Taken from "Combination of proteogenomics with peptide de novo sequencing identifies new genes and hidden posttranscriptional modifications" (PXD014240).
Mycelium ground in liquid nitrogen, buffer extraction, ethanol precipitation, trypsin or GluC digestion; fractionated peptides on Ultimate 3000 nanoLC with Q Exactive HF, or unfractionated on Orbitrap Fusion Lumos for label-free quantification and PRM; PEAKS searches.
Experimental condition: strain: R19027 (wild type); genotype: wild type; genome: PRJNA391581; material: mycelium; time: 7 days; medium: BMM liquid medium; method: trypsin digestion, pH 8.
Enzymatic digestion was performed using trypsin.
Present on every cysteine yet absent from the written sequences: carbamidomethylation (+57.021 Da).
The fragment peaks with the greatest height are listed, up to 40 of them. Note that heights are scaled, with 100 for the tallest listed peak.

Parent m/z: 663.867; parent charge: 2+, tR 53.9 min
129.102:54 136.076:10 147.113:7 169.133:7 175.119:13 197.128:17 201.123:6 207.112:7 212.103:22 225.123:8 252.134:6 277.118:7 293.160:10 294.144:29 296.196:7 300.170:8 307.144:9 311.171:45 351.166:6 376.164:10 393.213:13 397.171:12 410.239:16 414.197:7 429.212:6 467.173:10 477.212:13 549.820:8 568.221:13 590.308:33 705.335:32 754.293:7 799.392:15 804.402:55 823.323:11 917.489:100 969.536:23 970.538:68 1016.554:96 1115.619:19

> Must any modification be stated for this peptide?
None to report.

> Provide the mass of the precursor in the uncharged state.
By the relation M = (m/z − 1.00728) × 2, M is 1325.719 Da.

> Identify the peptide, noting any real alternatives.
NPVVLVDACAIR (0.99)

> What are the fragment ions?
- 175.119: y1
- 590.308: y5
- 705.335: y6
- 804.402: y7
- 917.489: y8
- 1016.554: y9
- 1115.619: y10
- 212.103: b2
- 311.171: b3
- 410.239: b4
- 293.160: b3-H2O
- 294.144: b3-NH3
- 393.213: b4-NH3
- 169.133: int. PV-CO
- 197.128: int. PV
- 296.196: int. PVV

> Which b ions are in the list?
b2, b3 and b4.